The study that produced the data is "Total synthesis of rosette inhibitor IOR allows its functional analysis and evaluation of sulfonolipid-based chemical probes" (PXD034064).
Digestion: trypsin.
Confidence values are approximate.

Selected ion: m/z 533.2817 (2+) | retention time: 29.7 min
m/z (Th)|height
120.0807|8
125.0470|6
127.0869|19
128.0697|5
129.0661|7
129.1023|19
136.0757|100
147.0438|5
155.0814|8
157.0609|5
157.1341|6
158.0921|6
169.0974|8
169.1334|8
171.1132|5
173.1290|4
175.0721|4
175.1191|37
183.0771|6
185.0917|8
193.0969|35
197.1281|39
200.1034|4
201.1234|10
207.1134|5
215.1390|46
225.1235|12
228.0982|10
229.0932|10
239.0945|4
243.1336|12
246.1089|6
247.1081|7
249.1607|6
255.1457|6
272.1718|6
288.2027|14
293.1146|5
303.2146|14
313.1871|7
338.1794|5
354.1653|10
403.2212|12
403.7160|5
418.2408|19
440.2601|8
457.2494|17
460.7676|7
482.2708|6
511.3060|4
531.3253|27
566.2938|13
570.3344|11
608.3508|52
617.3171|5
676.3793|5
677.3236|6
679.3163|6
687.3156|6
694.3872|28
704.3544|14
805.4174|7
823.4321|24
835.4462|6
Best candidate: ELEYIDRK
Reliability: 0.99
Lower-ranked matches: none
Chemical formula: C47H76N12O16; Error: -1.3 ppm; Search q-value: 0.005; Protein: Small ribosomal subunit protein uS17 (PTSG_11681, F2TY99); Protein positions: 50-57
Fragment matches:
- 303.2146: y_2
- 418.2408: y_3
- 531.3253: y_4
- 694.3872: y_5
- 823.4321: y_6
- 243.1336: b_2
- 129.1023: y_1-H2O
- 676.3793: y_5-H2O
- 805.4174: y_6-H2O
- 225.1235: b_2-H2O
- 354.1653: b_3-H2O
- 215.1390: a_2
- 136.0757: imm Y